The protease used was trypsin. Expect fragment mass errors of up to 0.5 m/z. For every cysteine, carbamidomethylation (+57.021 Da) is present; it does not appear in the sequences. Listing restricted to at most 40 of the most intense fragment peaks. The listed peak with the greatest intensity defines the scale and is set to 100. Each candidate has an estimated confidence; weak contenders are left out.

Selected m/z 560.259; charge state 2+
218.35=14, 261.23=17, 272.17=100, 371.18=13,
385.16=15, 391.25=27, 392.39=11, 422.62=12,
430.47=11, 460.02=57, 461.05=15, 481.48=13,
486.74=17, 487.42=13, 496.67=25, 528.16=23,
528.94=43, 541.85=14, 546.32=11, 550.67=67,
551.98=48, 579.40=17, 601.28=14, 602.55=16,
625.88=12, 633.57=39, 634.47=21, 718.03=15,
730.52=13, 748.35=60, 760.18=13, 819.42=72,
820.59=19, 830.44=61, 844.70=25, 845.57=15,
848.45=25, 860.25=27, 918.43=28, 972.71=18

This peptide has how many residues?
10 amino acid residues.

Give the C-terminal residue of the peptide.
Arginine, written R.

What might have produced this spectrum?
M[Oxidation]GADQDTIPR (confidence 0.99)

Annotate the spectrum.
ion	m/z
y2	272.17
b4	391.25
y5	601.28
b8-18	830.44
y7	844.70
y7 isotope	845.57
b8	848.45
y9	972.71

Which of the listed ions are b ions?
b4 and b8.